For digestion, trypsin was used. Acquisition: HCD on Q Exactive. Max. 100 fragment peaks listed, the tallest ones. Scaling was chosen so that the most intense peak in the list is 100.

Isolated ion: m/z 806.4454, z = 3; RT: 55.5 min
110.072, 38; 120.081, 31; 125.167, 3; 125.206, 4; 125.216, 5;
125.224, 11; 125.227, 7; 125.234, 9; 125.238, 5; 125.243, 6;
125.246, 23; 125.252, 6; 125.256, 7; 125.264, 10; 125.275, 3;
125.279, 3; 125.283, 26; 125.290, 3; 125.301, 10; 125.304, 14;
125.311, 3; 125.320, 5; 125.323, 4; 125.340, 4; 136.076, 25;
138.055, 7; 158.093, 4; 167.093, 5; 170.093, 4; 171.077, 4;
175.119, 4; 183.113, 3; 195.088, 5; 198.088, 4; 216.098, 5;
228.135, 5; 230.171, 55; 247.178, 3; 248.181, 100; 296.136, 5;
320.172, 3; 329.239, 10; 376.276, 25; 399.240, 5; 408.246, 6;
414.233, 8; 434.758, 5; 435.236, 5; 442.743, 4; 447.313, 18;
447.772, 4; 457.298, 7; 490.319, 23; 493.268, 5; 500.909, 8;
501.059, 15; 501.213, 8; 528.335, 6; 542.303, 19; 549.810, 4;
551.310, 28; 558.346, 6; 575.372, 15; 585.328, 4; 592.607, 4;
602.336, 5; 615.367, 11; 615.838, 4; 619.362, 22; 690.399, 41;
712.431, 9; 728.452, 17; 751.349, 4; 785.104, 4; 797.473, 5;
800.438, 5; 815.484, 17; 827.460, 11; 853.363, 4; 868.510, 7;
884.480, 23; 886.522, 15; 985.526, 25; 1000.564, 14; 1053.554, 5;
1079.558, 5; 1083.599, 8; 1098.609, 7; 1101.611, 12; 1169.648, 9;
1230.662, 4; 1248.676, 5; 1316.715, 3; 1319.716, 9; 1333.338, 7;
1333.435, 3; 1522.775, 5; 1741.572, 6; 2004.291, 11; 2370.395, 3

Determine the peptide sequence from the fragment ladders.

Neutral mass 2416.314 Da (precursor m/z 806.4454, 3+).

From a start of water plus a proton (19.018), the y ions read from the C-terminal end:
y1 376.276: +357.258 = K(+229.16)
y2 490.319: +114.043 = N
y3 619.362: +129.043 = E
y4 690.399: +71.037 = A
y5 827.460: +137.061 = H
y6 884.480: +57.020 = G
y7 985.526: +101.046 = T
y8 1098.609: +113.083 = L/I
y9 1169.648: +71.039 = A
y10 1316.715: +147.067 = F
Last y ion to whole peptide (MH+): 1100.61 = a gap, not read here

Take a proton (1.007) as the start and read the b series from the N-terminus:
b1 329.239: +328.232 = V with the terminal +229.16
b2 457.298: +128.059 = Q
b3 528.335: +71.037 = A
b4 615.367: +87.032 = S
b5 728.452: +113.085 = L/I
b6 815.484: +87.032 = S
b7 886.522: +71.038 = A
b8 1000.564: +114.042 = N
b9 1101.611: +101.047 = T
b10 1248.676: +147.065 = F
b11 1319.716: +71.040 = A

It matches [TMT6plex]-VQASLSANTFAITGHAENK[TMT6plex], which is 2416.312 Da by calculation. The ladders do not distinguish L from I.

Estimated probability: 99%
Peak assignments: 110.072 is imm. H, 120.081 is imm. F, 167.093 is int(GH-28), 195.088 is int(GH), 198.088 is int(NT-18), 216.098 is int(NT), 230.171 is whole tag, 296.136 is int(TGH), 329.239 is b1, 376.276 is y1, 414.233 is y5^2+, 442.743 is y6^2+, 457.298 is b2, 490.319 is y2, 493.268 is y7^2+, 528.335 is b3, 549.810 is y8^2+, 585.328 is y9^2+, 602.336 is y3-17, 615.367 is b4, 619.362 is y3, 690.399 is y4, 728.452 is b5, 797.473 is b6-18, 800.438 is prec-18^3+, 815.484 is b6, 827.460 is y5, 868.510 is b7-18, 884.480 is y6, 886.522 is b7, 985.526 is y7, 1000.564 is b8, 1083.599 is b9-18, 1098.609 is y8, 1101.611 is b9, 1169.648 is y9, 1230.662 is b10-18, 1248.676 is b10, 1316.715 is y10, 1319.716 is b11